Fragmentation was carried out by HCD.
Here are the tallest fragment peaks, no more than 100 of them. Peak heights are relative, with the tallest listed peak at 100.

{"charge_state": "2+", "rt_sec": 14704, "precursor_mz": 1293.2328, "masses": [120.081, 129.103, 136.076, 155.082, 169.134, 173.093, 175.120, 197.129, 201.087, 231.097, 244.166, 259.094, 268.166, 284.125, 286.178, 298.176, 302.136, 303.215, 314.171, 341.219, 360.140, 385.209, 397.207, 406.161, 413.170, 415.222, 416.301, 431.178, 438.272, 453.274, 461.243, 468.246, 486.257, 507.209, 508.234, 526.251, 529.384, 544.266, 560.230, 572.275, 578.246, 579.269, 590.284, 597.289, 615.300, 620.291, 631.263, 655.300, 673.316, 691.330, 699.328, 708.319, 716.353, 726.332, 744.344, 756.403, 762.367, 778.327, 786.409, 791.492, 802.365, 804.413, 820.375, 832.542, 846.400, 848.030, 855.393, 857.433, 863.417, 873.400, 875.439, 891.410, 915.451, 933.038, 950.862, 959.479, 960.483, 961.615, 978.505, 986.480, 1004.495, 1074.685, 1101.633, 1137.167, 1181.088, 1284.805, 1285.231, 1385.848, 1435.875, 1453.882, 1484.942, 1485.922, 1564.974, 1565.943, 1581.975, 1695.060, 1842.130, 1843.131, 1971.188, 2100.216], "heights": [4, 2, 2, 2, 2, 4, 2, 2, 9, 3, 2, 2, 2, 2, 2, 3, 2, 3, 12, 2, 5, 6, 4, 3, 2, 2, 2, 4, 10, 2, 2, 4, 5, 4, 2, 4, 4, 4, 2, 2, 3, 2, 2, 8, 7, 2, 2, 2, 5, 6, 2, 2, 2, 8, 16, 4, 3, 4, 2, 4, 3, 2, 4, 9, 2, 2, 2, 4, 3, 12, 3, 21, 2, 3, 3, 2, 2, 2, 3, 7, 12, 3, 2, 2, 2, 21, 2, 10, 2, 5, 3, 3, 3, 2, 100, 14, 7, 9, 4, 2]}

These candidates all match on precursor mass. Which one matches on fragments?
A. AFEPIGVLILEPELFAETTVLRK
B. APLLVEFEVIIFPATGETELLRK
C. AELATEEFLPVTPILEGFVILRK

Selected: C, AELATEEFLPVTPILEGFVILRK. Matched b and y ions by option: 3 for A, 3 for B and 21 for C.

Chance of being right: 99%
Fragment ions: 120.081 is immonium F, 129.103 is y1-H2O, 169.134 is internal PV-CO, 173.093 is a2, 197.129 is internal PV, 201.087 is b2, 231.097 is internal TE, 259.094 is internal EE, 284.125 is internal ATE-H2O, 286.178 is a3, 298.176 is internal PVT, 302.136 is internal ATE, 303.215 is y2, 314.171 is b3, 360.140 is internal TEE, 385.209 is b4, 406.161 is internal EEF, 415.222 is internal ELAT, 416.301 is y3, 431.178 is internal ATEE, 453.274 is internal PILE, 468.246 is b5-H2O, 486.257 is b5, 507.209 is internal TEEF, 529.384 is y4, 597.289 is b6-H2O, 615.300 is b6, 726.332 is b7-H2O, 744.344 is b7, 791.492 is y14^2+, 832.542 is y7, 848.030 is y15^2+, 863.417 is a8, 873.400 is b8-H2O, 891.410 is b8, 986.480 is b9-H2O, 1004.495 is b9, 1284.805 is y11, 1385.848 is y12, 1581.975 is y14, 1695.060 is y15, 1842.130 is y16, 1843.131 is y16 M+1, 1971.188 is y17, 2100.216 is y18